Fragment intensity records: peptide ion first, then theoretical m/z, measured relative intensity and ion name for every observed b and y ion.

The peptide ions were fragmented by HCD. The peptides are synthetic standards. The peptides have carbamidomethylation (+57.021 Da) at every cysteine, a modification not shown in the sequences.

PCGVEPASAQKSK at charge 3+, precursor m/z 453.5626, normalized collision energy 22
147.113  7 <y_1> / 234.145  6 <y_2> / 258.091  14 <b_2> / 281.171  5 <y_5^2> /
324.687  30 <y_6^2> / 362.240  4 <y_3> / 408.732  71 <y_8^2> / 414.181  19 <b_4> /
473.254  6 <y_9^2> / 490.298  14 <y_4> / 543.223  100 <b_5> / 551.299  42 <y_11^2> /
561.336  19 <y_5> / 631.314  42 <y_12^2> / 648.367  79 <y_6> / 711.313  17 <b_7> /
719.405  11 <y_7> / 816.457  13 <y_8>

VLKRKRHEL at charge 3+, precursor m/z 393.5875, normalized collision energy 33
132.102  2 <y_1> / 398.203  8 <y_3> / 459.809  2 <b_7^2> / 483.801  70 <y_7^2> /
524.330  3 <b_8^2> / 540.343  100 <y_8^2> / 682.399  4 <y_5> / 781.552  3 <b_6>

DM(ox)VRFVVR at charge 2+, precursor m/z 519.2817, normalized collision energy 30
175.119  92 <y_1> / 263.070  19 <b_2> / 274.187  8 <y_2> / 338.716  3 <y_5^2> /
362.138  2 <b_3> / 373.256  9 <y_3> / 388.250  18 <y_6^2> / 461.768  100 <y_7^2> /
518.239  2 <b_4> / 520.324  29 <y_4> / 665.308  6 <b_5> / 764.376  20 <b_6> /
863.444  34 <b_7>

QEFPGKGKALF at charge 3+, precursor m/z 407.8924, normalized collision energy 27
166.086  47 <y_1> / 258.108  2 <b_2> / 279.170  6 <y_2> / 332.213  1 <y_6^2> /
360.724  14 <y_7^2> / 409.250  100 <y_8^2> / 472.253  1 <b_9^2> / 478.302  1 <y_4> /
482.784  22 <y_9^2> / 528.795  5 <b_10^2> / 535.324  16 <y_5> / 547.306  2 <y_10^2> /
663.419  5 <y_6> / 720.440  21 <y_7> / 817.493  7 <y_8>

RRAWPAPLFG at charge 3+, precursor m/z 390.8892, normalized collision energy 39
157.108  2 <b_2^2> / 192.627  8 <b_3^2> / 223.108  23 <y_2> / 285.667  48 <b_4^2> /
334.193  48 <b_5^2> / 369.712  100 <b_6^2> / 384.247  3 <b_3> / 418.238  58 <b_7^2> /
474.780  8 <b_8^2> / 570.326  10 <b_4> / 667.379  7 <b_5> / 738.416  18 <b_6> /
835.469  3 <b_7>

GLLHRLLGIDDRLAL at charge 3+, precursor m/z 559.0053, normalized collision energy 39
132.102  11 <y_1> / 171.113  31 <b_2> / 203.139  8 <y_2> / 284.197  3 <b_3> /
289.182  35 <b_5^2> / 316.223  1 <y_3> / 345.724  19 <b_6^2> / 402.266  6 <b_7^2> /
421.256  5 <b_4> / 430.777  6 <b_8^2> / 472.324  32 <y_4> / 487.319  1 <b_9^2> /
544.832  1 <b_10^2> / 577.357  24 <b_5> / 587.351  66 <y_5> / 602.346  1 <b_11^2> /
627.880  24 <y_11^2> / 680.396  3 <b_12^2> / 690.441  15 <b_6> / 696.410  100 <y_12^2> /
702.378  42 <y_6> / 736.938  1 <b_13^2> / 752.952  63 <y_13^2> / 772.457  1 <b_14^2> /
803.525  4 <b_7> / 809.494  1 <y_14^2> / 815.462  6 <y_7> / 860.547  8 <b_8> /
872.484  35 <y_8> / 973.631  1 <b_9> / 985.568  11 <y_9> / 1088.657  1 <b_10> /
1098.652  10 <y_10> / 1203.684  1 <b_11>

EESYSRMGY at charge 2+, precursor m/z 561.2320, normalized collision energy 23
182.081  27 <y_1> / 239.103  25 <y_2> / 259.092  22 <b_2> / 346.124  4 <b_3> /
370.143  10 <y_3> / 388.673  9 <y_6^2> / 432.189  19 <y_7^2> / 470.695  1 <b_8^2> /
496.711  1 <y_8^2> / 509.188  1 <b_4> / 526.244  22 <y_4> / 613.276  100 <y_5> /
752.321  2 <b_6> / 776.340  28 <y_6> / 863.372  75 <y_7> / 883.361  4 <b_7> /
940.383  3 <b_8> / 992.414  2 <y_8>

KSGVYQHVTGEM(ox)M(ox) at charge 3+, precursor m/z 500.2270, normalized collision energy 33
166.053  100 <y_1> / 216.134  6 <b_2> / 313.089  19 <y_2> / 372.224  6 <b_4> /
400.706  37 <b_7^2> / 450.240  14 <b_8^2> / 499.153  1 <y_4> / 500.764  23 <b_9^2> /
529.275  29 <b_10^2> / 535.287  7 <b_5> / 593.796  72 <b_11^2> / 600.200  3 <y_5> /
663.346  16 <b_6> / 667.314  11 <b_12^2> / 800.405  15 <b_7> / 899.473  9 <b_8> /
1000.521  3 <b_9> / 1186.585  1 <b_11>

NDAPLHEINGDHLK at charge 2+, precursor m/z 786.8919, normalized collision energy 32
147.113  62 <y_1> / 230.077  100 <b_2> / 301.114  74 <b_3> / 397.256  39 <y_3> /
398.167  22 <b_4> / 531.770  68 <y_9^2> / 636.838  100 <y_11^2> / 648.310  37 <b_6> /
657.297  38 <b_12^2> / 672.357  42 <y_12^2> / 683.347  42 <y_6> / 777.353  28 <b_7> /
796.431  46 <y_7> / 925.474  59 <y_8> / 1062.533  61 <y_9> / 1175.617  34 <y_10> /
1176.528  57 <b_11> / 1272.670  56 <y_11>